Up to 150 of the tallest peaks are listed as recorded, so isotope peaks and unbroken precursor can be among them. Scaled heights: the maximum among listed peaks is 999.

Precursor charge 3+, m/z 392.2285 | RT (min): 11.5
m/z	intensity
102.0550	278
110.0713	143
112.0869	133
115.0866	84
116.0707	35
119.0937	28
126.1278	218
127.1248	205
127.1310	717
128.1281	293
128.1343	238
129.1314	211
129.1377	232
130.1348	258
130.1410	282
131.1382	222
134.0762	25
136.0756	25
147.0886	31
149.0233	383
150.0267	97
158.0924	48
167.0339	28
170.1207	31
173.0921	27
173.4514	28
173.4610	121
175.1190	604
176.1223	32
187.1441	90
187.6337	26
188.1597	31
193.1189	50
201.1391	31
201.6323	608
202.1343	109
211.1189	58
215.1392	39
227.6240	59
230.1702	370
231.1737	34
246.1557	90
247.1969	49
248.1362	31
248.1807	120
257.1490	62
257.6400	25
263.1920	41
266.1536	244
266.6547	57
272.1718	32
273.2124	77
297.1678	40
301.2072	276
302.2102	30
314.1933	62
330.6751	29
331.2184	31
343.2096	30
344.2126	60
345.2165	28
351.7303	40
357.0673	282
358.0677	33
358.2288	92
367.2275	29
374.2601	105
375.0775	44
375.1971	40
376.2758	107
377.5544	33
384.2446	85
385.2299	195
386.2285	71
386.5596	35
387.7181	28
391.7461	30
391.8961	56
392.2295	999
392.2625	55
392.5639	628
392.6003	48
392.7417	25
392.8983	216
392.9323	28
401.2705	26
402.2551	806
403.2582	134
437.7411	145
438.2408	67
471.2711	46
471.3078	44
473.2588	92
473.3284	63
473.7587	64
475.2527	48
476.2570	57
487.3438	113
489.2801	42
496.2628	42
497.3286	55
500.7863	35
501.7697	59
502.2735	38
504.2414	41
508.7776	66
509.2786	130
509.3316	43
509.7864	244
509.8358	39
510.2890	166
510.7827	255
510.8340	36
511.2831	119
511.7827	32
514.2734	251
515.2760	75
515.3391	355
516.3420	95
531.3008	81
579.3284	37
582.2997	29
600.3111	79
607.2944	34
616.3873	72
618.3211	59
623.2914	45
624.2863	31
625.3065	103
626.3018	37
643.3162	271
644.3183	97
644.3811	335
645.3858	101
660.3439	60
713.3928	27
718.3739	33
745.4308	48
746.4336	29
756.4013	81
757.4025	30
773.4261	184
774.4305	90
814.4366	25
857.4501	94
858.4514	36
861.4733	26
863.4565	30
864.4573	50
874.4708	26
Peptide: [+229.1629]-ATLEEARR (confidence 99%)
Molecular formula: C46[13C]4H88N15[15N]O16
Precursor error: -2.7 ppm
Intensity explained: 70%
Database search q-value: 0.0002
Taxon: Homo sapiens
Precursor neutral mass: 1173.664 Da
Order taken from the database: none
Explained peaks: 102.06 -> immonium E | 112.09 -> immonium R-NH3 | 126.13 -> reporter ion | 127.12 -> reporter ion | 127.13 -> reporter ion | 128.13 -> reporter ion | 128.13 -> reporter ion | 129.13 -> reporter ion | 129.14 -> reporter ion | 130.13 -> reporter ion | 130.14 -> reporter ion | 131.14 -> reporter ion | 158.09 -> y(1)-NH3 | 175.12 -> y(1) | 176.12 -> y(1) 13C | 187.14 -> int(TL-CO) | 193.12 -> y(3)-NH3++ | 201.63 -> y(3)++ | 202.13 -> y(3)++ 13C | 215.14 -> int(TL) | 230.17 -> whole tag | 231.17 -> whole tag 13C | 257.15 -> y(4)-H2O++ | 257.64 -> y(4)-NH3++ | 266.15 -> y(4)++ | 266.65 -> y(4)++ 13C | 273.21 -> a(1) | 301.21 -> b(1) | 302.21 -> b(1) 13C | 314.19 -> y(2)-NH3 | 330.68 -> y(5)++ | 331.22 -> y(2) | 374.26 -> a(2) | 384.24 -> b(2)-H2O | 385.23 -> y(3)-NH3 | 386.23 -> prec-H2O+++ | 386.56 -> prec-H2O+++ 13C | 392.23 -> prec+++ | 392.56 -> prec+++ 13C | 392.90 -> prec+++ 13C2 | 402.26 -> b(2) | 403.26 -> b(2) 13C | 437.74 -> y(7)++ | 438.24 -> y(7)++ 13C | 487.34 -> a(3) | 497.33 -> b(3)-H2O | 500.79 -> b(7)++ | 514.27 -> y(4)-NH3 | 515.28 -> y(4)-NH3 13C | 515.34 -> b(3) | 516.34 -> b(3) 13C | 531.30 -> y(4) | 616.39 -> a(4) | 643.32 -> y(5)-NH3 | 644.32 -> y(5)-NH3 13C | 644.38 -> b(4) | 645.39 -> b(4) 13C | 660.34 -> y(5) | 745.43 -> a(5) | 746.43 -> a(5) 13C | 756.40 -> y(6)-NH3 | 757.40 -> y(6)-NH3 13C | 773.43 -> b(5) | 774.43 -> b(5) 13C | 857.45 -> y(7)-NH3 | 858.45 -> y(7)-NH3 13C | 874.47 -> y(7)

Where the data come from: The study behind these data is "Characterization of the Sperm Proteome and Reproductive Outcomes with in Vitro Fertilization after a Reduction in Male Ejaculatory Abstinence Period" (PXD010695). The sample was prepared from Homo sapiens. Sample conditions: material: sperm from semen; clinical group: normal. Digestion was done with trypsin. Acquired on Orbitrap Fusion with HCD.